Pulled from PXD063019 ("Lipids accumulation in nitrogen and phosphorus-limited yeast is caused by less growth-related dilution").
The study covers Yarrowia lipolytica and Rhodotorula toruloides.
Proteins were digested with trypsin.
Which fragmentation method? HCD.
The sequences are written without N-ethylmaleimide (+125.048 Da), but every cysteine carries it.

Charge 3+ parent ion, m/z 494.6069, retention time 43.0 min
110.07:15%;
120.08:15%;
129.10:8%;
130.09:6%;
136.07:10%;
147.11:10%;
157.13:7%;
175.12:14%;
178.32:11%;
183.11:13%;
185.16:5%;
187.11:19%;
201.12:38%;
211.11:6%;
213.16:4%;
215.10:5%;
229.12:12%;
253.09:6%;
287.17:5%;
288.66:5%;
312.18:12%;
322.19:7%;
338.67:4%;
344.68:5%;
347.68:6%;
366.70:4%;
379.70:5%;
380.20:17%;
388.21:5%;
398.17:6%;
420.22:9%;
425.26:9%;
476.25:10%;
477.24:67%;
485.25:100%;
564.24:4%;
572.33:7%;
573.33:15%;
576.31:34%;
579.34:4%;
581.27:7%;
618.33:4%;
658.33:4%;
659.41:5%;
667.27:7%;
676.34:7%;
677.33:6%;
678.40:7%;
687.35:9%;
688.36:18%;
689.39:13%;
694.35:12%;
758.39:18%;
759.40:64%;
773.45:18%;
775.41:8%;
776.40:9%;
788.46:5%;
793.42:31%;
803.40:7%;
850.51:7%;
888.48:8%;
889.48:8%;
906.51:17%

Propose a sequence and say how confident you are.
QSVHEIVLVGGSTR
ID confidence: almost certain, 99%
Next best: none

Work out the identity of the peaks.
175.12 is y1 +R | 420.22 is y4 +GST | 477.24 is y5 +G | 576.31 is y6 +V | 288.66 is y6 2+ | 689.39 is y7 +L | 788.46 is y8 +V | 581.27 is b5 | 694.35 is b6 +I | 347.68 is b6 2+ | 793.42 is b7 +V | 906.51 is b8 +L | 564.24 is b5-NH3 | 676.34 is b6-H2O | 677.33 is b6-NH3 | 338.67 is b6-H2O 2+ | 775.41 is b7-H2O | 776.40 is b7-NH3 | 388.21 is b7-H2O 2+ | 889.48 is b8-NH3 | 287.17 is a3 | 110.07 is immonium H